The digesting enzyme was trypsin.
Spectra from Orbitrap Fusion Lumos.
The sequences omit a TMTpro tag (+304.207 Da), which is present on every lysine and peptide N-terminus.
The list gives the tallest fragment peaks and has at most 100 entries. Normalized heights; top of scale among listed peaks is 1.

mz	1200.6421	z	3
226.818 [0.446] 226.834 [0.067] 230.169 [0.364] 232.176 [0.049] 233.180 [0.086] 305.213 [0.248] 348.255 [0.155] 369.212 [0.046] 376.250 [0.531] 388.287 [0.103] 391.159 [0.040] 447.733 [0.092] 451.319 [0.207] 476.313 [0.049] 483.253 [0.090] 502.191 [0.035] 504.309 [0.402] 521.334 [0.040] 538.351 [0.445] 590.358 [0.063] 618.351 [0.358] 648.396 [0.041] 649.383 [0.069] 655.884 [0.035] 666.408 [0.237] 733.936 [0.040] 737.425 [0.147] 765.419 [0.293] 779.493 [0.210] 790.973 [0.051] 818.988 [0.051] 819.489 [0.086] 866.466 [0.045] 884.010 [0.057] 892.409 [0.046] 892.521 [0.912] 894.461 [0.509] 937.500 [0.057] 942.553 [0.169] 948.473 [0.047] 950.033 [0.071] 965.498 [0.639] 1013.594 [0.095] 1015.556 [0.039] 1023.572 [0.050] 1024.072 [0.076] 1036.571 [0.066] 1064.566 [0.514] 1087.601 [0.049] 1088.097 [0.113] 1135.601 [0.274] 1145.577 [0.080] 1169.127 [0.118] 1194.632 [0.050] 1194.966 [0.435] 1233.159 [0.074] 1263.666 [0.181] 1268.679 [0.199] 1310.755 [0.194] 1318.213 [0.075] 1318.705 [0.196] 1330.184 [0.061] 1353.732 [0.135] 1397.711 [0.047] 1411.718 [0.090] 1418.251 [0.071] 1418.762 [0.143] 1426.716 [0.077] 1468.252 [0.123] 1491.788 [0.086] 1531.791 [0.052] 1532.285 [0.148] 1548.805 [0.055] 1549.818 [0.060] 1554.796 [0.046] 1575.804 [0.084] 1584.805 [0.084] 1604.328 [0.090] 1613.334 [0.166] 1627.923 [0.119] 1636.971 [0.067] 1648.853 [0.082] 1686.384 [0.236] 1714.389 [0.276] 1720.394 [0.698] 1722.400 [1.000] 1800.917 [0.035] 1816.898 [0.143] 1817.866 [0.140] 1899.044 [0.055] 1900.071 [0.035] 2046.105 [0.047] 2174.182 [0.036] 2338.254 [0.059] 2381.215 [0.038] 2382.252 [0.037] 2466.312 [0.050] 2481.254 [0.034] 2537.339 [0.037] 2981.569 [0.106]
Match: AQNFEAVAQYQFDFGLRPSLAYLQSK
Conf.: confident
Other candidates: -
PTMs: only the fixed ones; Calculated mass: 3598.9069 Da; Precursor error: -0.7 ppm; Share of listed intensity explained: 66%; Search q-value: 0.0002; Precursor neutral mass: 3598.904 Da; Order not fixed by the main ion series: G15-L16, P18-L20
Matched peaks: [(892.521, "y13++"), (965.498, "b6"), (376.250, "b1"), (1064.566, "b7"), (894.461, "b5"), (538.351, "y2"), (1194.966, "parent-NH3+++"), (504.309, "b2"), (618.351, "b3"), (765.419, "b4"), (1135.601, "b8"), (305.213, "cleaved tag"), (666.408, "y3"), (779.493, "y4"), (451.319, "y1"), (1268.679, "y19++"), (1318.705, "y20++ isotope"), (1310.755, "y9"), (1263.666, "b9"), (942.553, "y5"), (348.255, "a1"), (1532.285, "b24++ isotope"), (737.425, "a4"), (1816.898, "b13"), (1418.762, "y22++ isotope"), (1353.732, "y21++"), (1169.127, "y17++"), (1088.097, "y16++ isotope"), (1013.594, "y6"), (1604.328, "y25-NH3++"), (1491.788, "y23++"), (819.489, "y12++ isotope"), (1145.577, "b17++"), (1426.716, "b10"), (1024.072, "y15++ isotope"), (1318.213, "y20++"), (1233.159, "y18++"), (950.033, "y14++"), (1418.251, "y22++"), (649.383, "y3-NH3"), (1636.971, "y12"), (1036.571, "a7"), (590.358, "a3"), (884.010, "y13-NH3++"), (937.500, "a6"), (1548.805, "y24++"), (1899.044, "y14"), (1531.791, "b24++"), (818.988, "y12++"), (1194.632, "parent-H2O+++"), (1023.572, "y15++"), (1087.601, "y16++"), (476.313, "a2"), (948.473, "b6-NH3"), (369.212, "int PSLA"), (1554.796, "b11"), (866.466, "a5"), (648.396, "y3-H2O"), (391.159, "int NFE"), (733.936, "y10++"), (2174.182, "y16"), (655.884, "y9++")]